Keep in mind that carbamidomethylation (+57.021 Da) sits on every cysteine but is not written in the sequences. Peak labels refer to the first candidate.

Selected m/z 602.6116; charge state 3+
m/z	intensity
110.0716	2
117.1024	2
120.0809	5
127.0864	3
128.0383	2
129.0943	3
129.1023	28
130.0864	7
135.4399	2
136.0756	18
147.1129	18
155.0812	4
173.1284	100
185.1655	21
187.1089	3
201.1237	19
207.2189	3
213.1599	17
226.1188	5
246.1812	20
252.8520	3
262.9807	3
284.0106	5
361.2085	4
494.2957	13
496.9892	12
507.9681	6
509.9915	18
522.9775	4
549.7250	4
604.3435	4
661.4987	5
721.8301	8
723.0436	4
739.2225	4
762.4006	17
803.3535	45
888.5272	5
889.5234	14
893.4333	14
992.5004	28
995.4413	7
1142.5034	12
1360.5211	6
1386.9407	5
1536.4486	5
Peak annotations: y1 (147.1129); y2 (246.1812); y3 (361.2085); y8 (995.4413); y9 (1142.5034); y12 2+ (721.8301); y13 2+ (803.3535); b2 (201.1237); y1-H2O (129.1023); y1-NH3 (130.0864); a2 (173.1284); imm. F (120.0809); imm. Y (136.0756)
Peptide: SIYGDKFEDENFDVK
Confidence: 0.99
PTMs: none
Calculated monoisotopic mass: 1804.8156 Da
Precursor mass error: -1.4 ppm
Bonds covered: 7 of 14
Protein match: E3 SUMO-protein ligase RanBP2 (RANBP2, P49792)
Location: 3137-3151
Organism: Homo sapiens
Precursor neutral mass: 1804.813 Da
Order not fixed by the main ion series: S1-I2, G4-K6, E8-F12

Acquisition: Species of origin: Homo sapiens. The fragments were produced by HCD.